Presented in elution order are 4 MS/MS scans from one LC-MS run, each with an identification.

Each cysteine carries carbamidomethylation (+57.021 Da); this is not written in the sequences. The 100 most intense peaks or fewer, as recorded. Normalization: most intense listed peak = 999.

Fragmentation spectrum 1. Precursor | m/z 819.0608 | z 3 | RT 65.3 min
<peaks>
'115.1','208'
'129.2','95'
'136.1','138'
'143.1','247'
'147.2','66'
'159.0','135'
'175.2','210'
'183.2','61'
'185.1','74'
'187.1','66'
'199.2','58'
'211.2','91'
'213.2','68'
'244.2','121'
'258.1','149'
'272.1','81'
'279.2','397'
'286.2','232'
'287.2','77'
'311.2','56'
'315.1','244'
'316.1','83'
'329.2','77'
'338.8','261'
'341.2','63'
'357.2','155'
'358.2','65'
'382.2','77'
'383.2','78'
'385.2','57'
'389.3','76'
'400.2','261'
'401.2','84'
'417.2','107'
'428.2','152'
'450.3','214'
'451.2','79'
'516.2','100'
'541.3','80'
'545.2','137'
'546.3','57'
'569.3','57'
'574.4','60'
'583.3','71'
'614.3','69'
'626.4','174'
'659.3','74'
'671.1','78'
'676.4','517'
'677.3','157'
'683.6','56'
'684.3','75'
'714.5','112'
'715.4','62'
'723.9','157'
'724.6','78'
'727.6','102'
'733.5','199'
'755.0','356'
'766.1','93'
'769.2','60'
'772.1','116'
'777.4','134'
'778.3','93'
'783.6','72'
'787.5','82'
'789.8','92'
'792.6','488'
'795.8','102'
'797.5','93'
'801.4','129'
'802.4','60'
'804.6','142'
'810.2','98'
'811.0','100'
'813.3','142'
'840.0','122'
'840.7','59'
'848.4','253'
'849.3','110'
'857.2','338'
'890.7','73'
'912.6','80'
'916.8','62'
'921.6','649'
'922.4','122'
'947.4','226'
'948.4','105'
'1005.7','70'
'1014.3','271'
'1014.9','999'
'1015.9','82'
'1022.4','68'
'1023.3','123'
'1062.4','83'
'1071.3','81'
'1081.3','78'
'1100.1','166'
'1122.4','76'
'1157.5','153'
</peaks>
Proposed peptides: {"AADGLWEEHRVEDVATPEGFAR": "very strong, 99%"}
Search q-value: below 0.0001
Matched peaks: 115.1 [a2], 143.1 [b2], 159.0 [immonium W], 175.2 [y1], 258.1 [b3], 315.1 [b4], 338.8 [y6++], 389.3 [y7++], 400.2 [a5], 428.2 [b5], 450.3 [y4], 451.2 [y4 M+1], 583.3 [b10++], 614.3 [b6], 659.3 [y6-NH3], 676.4 [y6], 677.3 [y6 M+1], 723.9 [y13++], 755.0 [b13++], 777.4 [y7], 792.6 [y14++], 804.6 [b14++], 813.3 [prec-H2O+++], 840.0 [b15++], 848.4 [y8], 849.3 [y8 M+1], 857.2 [y15++], 921.6 [y16++], 947.4 [y9], 948.4 [y9 M+1], 1014.9 [y17++], 1062.4 [y10], 1071.3 [y18++]

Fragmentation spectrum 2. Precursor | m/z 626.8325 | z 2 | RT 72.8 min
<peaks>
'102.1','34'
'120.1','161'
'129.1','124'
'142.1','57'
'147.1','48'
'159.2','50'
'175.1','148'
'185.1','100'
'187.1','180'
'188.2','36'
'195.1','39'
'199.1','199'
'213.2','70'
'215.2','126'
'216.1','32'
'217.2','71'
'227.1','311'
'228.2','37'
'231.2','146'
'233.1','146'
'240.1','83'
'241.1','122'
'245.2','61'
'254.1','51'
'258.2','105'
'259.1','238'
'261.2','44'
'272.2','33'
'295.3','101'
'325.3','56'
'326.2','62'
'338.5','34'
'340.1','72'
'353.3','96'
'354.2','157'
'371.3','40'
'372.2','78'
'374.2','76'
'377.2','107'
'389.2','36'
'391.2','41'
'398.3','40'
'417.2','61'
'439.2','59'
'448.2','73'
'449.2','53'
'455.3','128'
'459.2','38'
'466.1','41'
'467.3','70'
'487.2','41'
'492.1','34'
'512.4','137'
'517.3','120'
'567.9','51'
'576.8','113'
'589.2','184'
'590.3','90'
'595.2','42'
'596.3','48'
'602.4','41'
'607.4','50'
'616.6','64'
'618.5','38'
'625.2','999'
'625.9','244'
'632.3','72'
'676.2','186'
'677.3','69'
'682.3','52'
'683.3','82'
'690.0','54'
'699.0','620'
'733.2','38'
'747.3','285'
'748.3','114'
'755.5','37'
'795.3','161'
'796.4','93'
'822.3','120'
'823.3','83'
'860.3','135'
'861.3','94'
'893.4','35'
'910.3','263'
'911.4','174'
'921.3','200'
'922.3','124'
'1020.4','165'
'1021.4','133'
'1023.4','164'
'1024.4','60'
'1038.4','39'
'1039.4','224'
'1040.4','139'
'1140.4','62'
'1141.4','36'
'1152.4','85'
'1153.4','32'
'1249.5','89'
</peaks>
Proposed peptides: {"LTGADLSFGPFK": "very strong, 99%"}
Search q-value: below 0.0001
Matched peaks: 120.1 [immonium F], 129.1 [y1-H2O], 147.1 [y1], 187.1 [a2], 215.2 [b2], 254.1 [b3-H2O], 272.2 [b3], 325.3 [b4-H2O], 374.2 [y3-NH3], 389.2 [y7-H2O++], 391.2 [y3], 398.3 [y7++], 448.2 [y4], 595.2 [y5], 682.3 [y6], 795.3 [y7], 796.4 [y7 M+1], 893.4 [y8-NH3], 910.3 [y8], 911.4 [y8 M+1], 1038.4 [y10]

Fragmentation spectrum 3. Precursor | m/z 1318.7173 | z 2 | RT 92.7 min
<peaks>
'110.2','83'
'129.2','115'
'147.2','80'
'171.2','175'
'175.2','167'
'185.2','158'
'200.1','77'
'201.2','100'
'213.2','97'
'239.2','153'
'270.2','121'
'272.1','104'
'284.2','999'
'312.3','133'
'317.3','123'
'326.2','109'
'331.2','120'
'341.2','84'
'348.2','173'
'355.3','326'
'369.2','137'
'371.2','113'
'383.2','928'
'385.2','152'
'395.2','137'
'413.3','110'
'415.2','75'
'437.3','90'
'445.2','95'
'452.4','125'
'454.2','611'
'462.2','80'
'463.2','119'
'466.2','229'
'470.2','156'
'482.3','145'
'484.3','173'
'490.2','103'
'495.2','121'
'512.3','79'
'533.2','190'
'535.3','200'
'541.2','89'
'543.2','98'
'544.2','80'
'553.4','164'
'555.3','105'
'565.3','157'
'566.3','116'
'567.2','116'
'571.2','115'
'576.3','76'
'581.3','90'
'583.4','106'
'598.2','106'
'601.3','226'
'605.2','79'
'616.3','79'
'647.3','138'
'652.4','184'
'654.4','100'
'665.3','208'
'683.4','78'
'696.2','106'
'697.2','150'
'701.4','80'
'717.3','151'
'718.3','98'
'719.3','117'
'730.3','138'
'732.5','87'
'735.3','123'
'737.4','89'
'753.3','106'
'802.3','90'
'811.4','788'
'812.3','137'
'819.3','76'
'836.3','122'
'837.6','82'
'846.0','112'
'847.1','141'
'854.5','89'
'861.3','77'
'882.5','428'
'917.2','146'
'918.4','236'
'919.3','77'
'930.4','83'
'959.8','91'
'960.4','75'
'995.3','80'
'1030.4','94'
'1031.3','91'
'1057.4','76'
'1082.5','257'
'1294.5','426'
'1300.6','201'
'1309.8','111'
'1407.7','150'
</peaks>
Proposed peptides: {"VALVVTSTTGQGDLPDSIAPLFHGIK": "very strong, 99%"}
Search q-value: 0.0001
Matched peaks: 110.2 [immonium H], 147.2 [y1], 171.2 [b2], 284.2 [b3], 317.3 [y3], 355.3 [a4], 383.2 [b4], 454.2 [y4], 482.3 [b5], 555.3 [a6], 565.3 [b6-H2O], 583.4 [b6], 601.3 [y5], 652.4 [b7-H2O], 811.4 [y7], 812.3 [y7 M+1], 854.5 [b9-H2O or y16++], 882.5 [y8], 1057.4 [b11], 1082.5 [y10], 1294.5 [y12], 1309.8 [prec-H2O++], 1407.7 [y13]

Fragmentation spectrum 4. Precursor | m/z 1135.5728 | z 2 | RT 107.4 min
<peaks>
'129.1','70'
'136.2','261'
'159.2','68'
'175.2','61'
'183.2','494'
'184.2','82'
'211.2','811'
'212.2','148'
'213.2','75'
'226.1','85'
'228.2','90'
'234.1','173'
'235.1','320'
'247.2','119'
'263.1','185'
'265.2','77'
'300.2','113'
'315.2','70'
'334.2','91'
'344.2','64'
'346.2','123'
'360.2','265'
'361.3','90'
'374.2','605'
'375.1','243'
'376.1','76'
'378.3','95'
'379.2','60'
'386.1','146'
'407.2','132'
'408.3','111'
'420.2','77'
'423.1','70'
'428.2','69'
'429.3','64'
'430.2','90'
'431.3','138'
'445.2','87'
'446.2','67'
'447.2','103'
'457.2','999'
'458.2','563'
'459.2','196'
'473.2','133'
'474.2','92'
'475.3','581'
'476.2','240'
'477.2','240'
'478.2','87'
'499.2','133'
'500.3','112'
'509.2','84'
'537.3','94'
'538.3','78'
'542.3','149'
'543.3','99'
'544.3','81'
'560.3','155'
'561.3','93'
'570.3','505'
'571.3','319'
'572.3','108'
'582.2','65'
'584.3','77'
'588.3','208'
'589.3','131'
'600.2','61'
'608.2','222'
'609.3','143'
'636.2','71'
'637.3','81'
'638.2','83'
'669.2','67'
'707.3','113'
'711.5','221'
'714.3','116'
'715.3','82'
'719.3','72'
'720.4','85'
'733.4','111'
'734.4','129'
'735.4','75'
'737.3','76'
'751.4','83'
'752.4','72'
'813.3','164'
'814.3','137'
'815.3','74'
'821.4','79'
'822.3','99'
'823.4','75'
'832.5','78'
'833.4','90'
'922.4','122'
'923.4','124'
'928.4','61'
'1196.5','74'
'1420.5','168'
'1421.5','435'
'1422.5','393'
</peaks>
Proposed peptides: {"YVPLYTIPQCITNVMGWSK": "strong, 90%"}
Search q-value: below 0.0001
Matched peaks: 129.1 [y1-H2O], 159.2 [immonium W], 234.1 [y2], 235.1 [a2], 263.1 [b2], 360.2 [b3], 361.3 [b3 M+1], 420.2 [y3], 445.2 [a4], 473.2 [b4], 477.2 [y4], 478.2 [y4 M+1], 608.2 [y5], 636.2 [b5], 707.3 [y6], 719.3 [b6-H2O], 737.3 [b6], 821.4 [y7], 832.5 [b7-H2O], 922.4 [y8], 1420.5 [y12]

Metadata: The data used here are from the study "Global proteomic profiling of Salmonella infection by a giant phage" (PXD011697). Sample: Salmonella phage SPN3US. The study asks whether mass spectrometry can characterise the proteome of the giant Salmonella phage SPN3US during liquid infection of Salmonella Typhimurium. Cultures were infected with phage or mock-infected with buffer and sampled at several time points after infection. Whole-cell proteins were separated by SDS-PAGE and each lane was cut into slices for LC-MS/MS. Sample details: material: cells; medium: M9CA medium with glucose. Digestion of the proteins employed trypsin. The instrument in this experiment was Orbitrap Fusion Lumos. Fragment tolerance: 0.5 m/z.